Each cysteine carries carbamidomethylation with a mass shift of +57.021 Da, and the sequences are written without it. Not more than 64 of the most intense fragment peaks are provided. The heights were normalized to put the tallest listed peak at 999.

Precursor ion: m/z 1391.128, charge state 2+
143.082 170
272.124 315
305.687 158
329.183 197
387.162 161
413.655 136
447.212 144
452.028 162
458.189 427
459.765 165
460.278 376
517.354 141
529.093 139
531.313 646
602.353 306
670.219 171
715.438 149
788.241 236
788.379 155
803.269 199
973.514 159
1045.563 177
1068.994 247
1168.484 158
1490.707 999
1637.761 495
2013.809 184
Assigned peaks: 143.082 (b2) | 272.124 (b3) | 329.183 (y3-H2O) | 458.189 (b5) | 460.278 (y4) | 531.313 (y5) | 602.353 (y6) | 715.438 (y7) | 803.269 (b8) | 973.514 (y9) | 1490.707 (y14)
Rank 1: AAEADDDDIDLFGETTEEELAALEAK - 0.90
Modifications: none
Elemental formula: C117H181N27O51
Share of listed intensity explained: 57%
Cleavages seen: 10 of 25
Measured neutral mass: 2780.241 Da

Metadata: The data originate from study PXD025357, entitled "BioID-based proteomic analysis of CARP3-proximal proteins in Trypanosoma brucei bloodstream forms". Material from Trypanosoma brucei was analysed. Protein digestion was performed with trypsin. These spectra were measured on Q Exactive. Fragment peaks have been charge-reduced to 1+ wherever their charge could be determined.